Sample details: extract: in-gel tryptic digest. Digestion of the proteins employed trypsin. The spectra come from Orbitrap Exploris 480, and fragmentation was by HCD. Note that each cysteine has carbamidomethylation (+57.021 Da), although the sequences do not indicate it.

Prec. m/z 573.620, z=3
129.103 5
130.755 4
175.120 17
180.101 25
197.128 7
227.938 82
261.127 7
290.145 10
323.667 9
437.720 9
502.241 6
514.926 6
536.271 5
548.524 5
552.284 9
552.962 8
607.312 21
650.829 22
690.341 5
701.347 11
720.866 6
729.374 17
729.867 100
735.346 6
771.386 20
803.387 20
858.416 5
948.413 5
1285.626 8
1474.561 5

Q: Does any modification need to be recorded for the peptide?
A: Yes, the peptide carries oxidation on M2 and deamidation on Q8.

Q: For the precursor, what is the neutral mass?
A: Multiplying (m/z − 1.00728) by 3 gives a neutral mass of 1717.838 Da.

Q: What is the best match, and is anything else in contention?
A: IM(+15.99)GTSPLQ(+0.98)IDRAEDR - near certain

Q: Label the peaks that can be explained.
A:
y1	175.120
b2-CH4SO	197.128
b2	261.127
y2	290.145
y5(2+)	323.667
y7(2+)	437.720
y8(2+)	502.241
precursor-CH4SO(3+)	552.284
y10(2+)	607.312
b12(2+)	650.829
y12(2+)	701.347
y13-H2O(2+)	720.866
y13(2+)	729.867
y14-CH4SO(2+)	771.386
y14(2+)	803.387